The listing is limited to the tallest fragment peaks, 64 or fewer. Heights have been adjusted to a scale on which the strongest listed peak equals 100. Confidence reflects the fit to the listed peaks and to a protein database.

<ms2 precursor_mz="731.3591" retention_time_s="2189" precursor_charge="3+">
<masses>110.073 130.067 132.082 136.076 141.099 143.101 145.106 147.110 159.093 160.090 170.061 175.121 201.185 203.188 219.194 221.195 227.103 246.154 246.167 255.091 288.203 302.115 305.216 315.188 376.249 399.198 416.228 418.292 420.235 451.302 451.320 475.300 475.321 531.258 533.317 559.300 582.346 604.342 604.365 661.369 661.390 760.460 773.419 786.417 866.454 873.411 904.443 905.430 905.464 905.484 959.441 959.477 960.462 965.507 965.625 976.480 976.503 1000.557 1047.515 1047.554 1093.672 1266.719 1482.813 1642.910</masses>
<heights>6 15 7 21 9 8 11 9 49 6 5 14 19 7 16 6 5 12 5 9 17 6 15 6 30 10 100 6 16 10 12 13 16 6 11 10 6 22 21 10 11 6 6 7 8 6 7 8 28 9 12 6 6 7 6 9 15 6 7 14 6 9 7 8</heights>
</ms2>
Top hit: [+304.2054]-AVEWDAAWSNNLDPSGR
Reliability: 0.99
Next best: -
Mods: an iTRAQ 8-plex tag on the N-terminus
Molecular formula: C89[13C]7H142N27[15N]O31
Calculated monoisotopic mass: 2191.0601 Da
Precursor mass error: -2.1 ppm
Matched intensity: 43%
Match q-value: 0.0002
Identified fragments:
y(4) 416.228
imm. W 159.093
b(1) 376.249
b(5) 905.464
b(3) 604.365
b(2) 475.321
b(6) 976.503
whole tag 305.216
b(7) 1047.554
y(1) 175.121
y(9) 959.441
y(4)-NH3 399.198
internal-WD 302.115
y(3)++ 160.090
y(5) 531.258

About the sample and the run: Sample species: Arachis hypogaea. Sample conditions: run type: fraction series; material: shell; extract: high-pH reversed-phase peptide fraction; itraq channels: mixed treatment conditions. Enzyme used for proteolysis: trypsin. Spectra from TripleTOF 5600.